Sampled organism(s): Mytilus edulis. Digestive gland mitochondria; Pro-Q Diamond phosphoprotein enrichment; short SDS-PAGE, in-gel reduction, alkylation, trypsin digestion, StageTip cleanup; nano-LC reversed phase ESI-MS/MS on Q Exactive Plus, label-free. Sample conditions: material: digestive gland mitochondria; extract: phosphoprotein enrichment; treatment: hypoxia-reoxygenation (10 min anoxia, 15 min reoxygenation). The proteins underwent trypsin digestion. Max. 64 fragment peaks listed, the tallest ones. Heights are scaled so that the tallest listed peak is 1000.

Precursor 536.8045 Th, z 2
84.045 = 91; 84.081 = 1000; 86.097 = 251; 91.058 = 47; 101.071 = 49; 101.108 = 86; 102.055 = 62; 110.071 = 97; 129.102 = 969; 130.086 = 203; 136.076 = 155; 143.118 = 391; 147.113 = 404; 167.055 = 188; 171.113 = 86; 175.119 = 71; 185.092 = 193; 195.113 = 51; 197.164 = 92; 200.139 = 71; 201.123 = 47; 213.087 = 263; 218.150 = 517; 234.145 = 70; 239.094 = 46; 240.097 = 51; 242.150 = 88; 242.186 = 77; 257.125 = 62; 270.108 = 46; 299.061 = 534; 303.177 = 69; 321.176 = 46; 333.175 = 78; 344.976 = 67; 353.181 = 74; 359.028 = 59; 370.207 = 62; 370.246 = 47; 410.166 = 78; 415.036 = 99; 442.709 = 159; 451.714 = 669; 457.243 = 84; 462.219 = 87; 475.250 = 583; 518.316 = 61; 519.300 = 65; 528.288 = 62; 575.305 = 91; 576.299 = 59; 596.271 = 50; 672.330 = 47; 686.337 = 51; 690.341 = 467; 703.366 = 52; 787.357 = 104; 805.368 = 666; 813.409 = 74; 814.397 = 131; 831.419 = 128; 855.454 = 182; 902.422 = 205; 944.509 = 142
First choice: KLQQIEDAK
Confidence: 99%
Modified residues: none | Molecular formula: C46H81N13O16 | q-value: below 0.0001 | Protein: VPS13A_C (MEDL_35126, A0A8S3ST88) | Species: Mytilus edulis | Neutral mass: 1071.594 Da
Fragment annotation: 84.081: K-NH3 immonium, 129.102: y(1)-H2O, 218.150: y(2), 147.113: y(1), 86.097: L/I immonium, 130.086: y(1)-NH3, 855.454: b(7), 944.509: y(8), 814.397: y(7)-NH3, 831.419: y(7), 575.305: y(5), 84.045: E-H2O immonium, 462.219: y(4), 101.108: a(1), 333.175: y(3), 242.186: b(2), 813.409: y(7)-H2O, 200.139: y(2)-H2O, 370.207: int. LQQ, 102.055: E immonium, 528.288: prec-NH3++, 703.366: y(6), 686.337: y(6)-NH3, 101.071: Q immonium, 201.123: y(2)-NH3, 370.246: b(3)